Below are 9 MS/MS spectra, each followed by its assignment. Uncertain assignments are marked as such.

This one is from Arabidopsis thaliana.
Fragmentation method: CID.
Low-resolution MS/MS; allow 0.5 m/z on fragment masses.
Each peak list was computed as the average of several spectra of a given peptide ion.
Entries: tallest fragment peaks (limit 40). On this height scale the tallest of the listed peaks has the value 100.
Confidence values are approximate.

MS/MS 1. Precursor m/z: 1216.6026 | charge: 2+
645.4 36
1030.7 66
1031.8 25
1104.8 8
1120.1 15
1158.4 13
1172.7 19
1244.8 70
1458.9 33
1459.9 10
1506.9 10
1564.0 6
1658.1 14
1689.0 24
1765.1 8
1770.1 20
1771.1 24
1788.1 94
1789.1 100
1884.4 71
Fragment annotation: b5 645.4, y10 1030.7, y10+i 1031.8, y12 1244.8, y14 1458.9, y14+i 1459.9, y17-H2O 1770.1, y17-H2O+i 1771.1, y17 1788.1
Candidates: {"FWDVPESLN(+0.98)VDVSSLVPESGVR": "60%", "something else": "40%"}

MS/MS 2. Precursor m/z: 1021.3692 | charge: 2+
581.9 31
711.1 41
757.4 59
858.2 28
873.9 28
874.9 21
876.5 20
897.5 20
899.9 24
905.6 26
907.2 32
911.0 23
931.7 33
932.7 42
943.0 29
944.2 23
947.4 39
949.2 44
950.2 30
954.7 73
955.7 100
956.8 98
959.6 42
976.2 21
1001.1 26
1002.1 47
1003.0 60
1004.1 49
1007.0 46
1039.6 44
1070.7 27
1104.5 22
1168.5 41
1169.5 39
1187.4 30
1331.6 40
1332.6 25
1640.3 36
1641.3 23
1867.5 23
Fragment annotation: b5 581.9, b6 711.1, y6 757.4, b7 873.9, y8 1039.6, y9 1168.5, b10-H3PO4 1187.4, y10 1331.6, y10+i 1332.6, b13 1640.3, b13+i 1641.3, b15 1867.5
Candidates: {"(+42.01)-ATS(+79.97)EAEYES(+79.97)DPEELNR": "55%", "(+42.01)-AT(+79.97)SEAEYES(+79.97)DPEELNR": "30%", "something else": "15%"}
The site of the modification is ambiguous.

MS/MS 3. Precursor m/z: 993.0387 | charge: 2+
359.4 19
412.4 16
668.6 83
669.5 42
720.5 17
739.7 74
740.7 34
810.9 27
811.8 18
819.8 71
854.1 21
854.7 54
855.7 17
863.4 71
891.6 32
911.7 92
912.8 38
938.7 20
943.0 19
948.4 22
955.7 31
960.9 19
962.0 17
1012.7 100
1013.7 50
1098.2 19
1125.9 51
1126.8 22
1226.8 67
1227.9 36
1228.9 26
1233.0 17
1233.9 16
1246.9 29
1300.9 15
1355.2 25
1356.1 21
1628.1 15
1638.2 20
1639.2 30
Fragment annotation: y3 359.4, y6 668.6, y6+i 669.5, y7 739.7, y7+i 740.7, y8 854.7, y8+i 855.7, y9 911.7, y9+i 912.8, b8-H2O 955.7, y10 1012.7, y10+i 1013.7, y11 1125.9, y11+i 1126.8, y12 1226.8, y12+i 1227.9, b11 1246.9, b12-NH3 1300.9
Candidates: {"SK(+28.03)SPW(+15.99)Q(+0.98)TLTGDAPLVIAR": "99%"}
PTMs: dimethylation on K2, oxidation on W5 and deamidation on Q6 | Molecular formula: C89H145N23O28 | Monoisotopic mass: 1984.0629 Da | Organism: Arabidopsis thaliana | Order not shown by the fragments: S1-Q6, P13-V15, I16-R18

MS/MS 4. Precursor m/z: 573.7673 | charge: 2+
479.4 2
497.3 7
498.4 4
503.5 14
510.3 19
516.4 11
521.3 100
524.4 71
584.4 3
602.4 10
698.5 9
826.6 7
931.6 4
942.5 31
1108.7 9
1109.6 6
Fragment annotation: b5-H2O 497.3, b6-H2O 584.4, b6 602.4, b7-H2O 698.5, y9 931.6, b9 942.5
Candidates: {"TNPTTSNPEVS": "90%"}
PTMs: none | Molecular formula: C46H75N13O21 | Monoisotopic mass: 1145.5200 Da | Organism: Arabidopsis thaliana | Order not shown by the fragments: T1-N2, P3-S6, N7-E9, V10-S11

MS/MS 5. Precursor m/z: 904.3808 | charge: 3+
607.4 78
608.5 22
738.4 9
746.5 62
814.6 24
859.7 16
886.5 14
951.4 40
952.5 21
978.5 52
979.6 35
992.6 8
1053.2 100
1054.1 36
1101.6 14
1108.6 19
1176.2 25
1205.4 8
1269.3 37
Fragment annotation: y5 607.4, y5+i 608.5, b12^2 746.5, y13-H2O^2 814.6, b8 951.4, b8+i 952.5, y8 978.5, y8+i 979.6, b17^2 1053.2, b18-H2O^2 1101.6, b19^2 1176.2, b21^2 1269.3
Candidates: {"(+28.03)-DHQETQALDET(+79.97)DLEELEDMGEK(+28.03)": "55%", "(+28.03)-DHQET(+79.97)QALDETDLEELEDMGEK(+28.03)": "35%"}
The site of the modification is ambiguous.

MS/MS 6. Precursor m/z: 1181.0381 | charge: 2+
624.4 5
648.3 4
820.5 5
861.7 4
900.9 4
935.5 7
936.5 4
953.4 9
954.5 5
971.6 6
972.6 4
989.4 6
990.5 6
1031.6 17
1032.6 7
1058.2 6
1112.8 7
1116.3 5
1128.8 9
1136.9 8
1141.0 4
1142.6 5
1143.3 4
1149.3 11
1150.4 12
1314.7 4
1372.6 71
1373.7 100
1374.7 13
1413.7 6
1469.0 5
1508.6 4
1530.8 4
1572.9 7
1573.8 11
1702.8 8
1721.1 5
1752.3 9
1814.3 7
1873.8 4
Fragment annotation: y6 648.3, y8 820.5, b10-H2O 971.6, b10 989.4, y10 1031.6, y10+i 1032.6, y11-H2O 1142.6, y13 1372.6, y15 1572.9
Candidates: {"TTN(+0.98)GSVVETVPDEPNGDVSAESR": "90%"}
PTMs: deamidation on N3 | Molecular formula: C95H153N27O43 | Monoisotopic mass: 2360.0616 Da | Organism: Arabidopsis thaliana | Order not shown by the fragments: T1-E8, T9-V10, P11-E13, P14-N15, G16-D17, V18-R23

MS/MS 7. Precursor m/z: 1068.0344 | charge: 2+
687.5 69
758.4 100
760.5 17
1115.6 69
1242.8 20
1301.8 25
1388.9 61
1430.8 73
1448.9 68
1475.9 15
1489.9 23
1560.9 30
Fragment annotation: y7 687.5, y8 758.4, y11 1115.6, y13 1301.8, y14 1388.9, b14-H2O 1430.8, b14 1448.9, y15 1489.9, y16 1560.9
Candidates: {"TLSSWATSSVEEVASTGPGIR": "90%"}
PTMs: none | Molecular formula: C91H147N25O34 | Monoisotopic mass: 2134.0542 Da | Order not shown by the fragments: T1-W5, S9-V10, E11-V13, S15-R21

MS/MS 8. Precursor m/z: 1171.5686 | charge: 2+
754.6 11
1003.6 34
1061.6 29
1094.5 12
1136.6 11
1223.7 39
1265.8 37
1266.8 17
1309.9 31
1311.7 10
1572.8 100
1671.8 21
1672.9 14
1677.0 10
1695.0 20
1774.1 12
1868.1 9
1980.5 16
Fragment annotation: b8-NH3 754.6, b12-H2O 1265.8, b12-H2O+i 1266.8, y12 1309.9, b16-H2O 1677.0, b16 1695.0
Candidates: {"GTAILN(+0.98)TVFDSYGPWAGDISTR": "60%", "something else": "40%"}

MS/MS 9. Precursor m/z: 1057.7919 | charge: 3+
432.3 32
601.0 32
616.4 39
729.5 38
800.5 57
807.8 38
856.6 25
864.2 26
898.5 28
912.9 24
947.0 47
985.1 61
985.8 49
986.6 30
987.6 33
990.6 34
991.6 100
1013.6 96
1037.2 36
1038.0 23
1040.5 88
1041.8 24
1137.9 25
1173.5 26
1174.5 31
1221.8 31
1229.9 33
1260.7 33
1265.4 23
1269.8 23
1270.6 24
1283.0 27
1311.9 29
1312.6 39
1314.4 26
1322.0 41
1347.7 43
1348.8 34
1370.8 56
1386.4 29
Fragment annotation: y3 432.3, b12^2 601.0, y5 616.4, y6 729.5, y7 800.5, b16^2 856.6, b17-H3PO4^2 864.2, y8-NH3 898.5, b17^2 912.9, b23-H3PO4^2 1137.9, y11 1173.5, y22^2 or b25-H3PO4^2 1229.9, y12 1260.7, b26-H3PO4^2 1265.4, b25-H2O^2 1269.8, y25-H3PO4^2 1311.9, b26^2 1314.4, y13 1347.7, y13+i 1348.8, b27^2 1370.8, b28-H3PO4^2 1386.4
Candidates: {"(+28.03)-GDGGHGGFERSDSQS(+79.97)ELSSGNSDALAIEQR": "70%", "(+28.03)-GDGGHGGFERSDS(+79.97)QSELSSGNSDALAIEQR": "25%"}
The site of the modification is ambiguous.
Organism: Arabidopsis thaliana